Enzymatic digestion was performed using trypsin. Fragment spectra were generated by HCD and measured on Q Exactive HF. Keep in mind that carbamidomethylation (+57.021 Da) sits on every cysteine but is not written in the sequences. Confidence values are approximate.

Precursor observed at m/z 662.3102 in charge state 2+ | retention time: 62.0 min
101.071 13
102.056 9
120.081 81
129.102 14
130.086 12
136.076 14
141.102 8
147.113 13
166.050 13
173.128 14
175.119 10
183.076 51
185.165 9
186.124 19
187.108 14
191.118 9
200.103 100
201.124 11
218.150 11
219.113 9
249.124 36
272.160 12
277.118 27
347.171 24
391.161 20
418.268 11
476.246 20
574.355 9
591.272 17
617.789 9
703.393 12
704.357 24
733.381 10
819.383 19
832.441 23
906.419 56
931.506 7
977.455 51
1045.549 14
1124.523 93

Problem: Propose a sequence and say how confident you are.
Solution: AQFASDLDEATR
Confidence: 99%
Close rivals: -

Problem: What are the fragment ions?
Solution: 175.119 y1, 476.246 y4, 591.272 y5, 704.357 y6, 819.383 y7, 906.419 y8, 977.455 y9, 1124.523 y10, 200.103 b2, 347.171 b3, 617.789 y11-H2O^2, 183.076 b2-NH3, 191.118 internal FA-CO, 219.113 internal FA, 101.071 imm(Q), 102.056 imm(E), 120.081 imm(F)

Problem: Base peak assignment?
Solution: The peak at m/z 200.103 is the ion b2, which here means the first 2 residues (AQ), charge 1+.

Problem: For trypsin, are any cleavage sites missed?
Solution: No missed sites.

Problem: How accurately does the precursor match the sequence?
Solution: Error in ppm: -3.3 (calculated m/z 662.3124).

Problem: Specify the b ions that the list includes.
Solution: b2 and b3.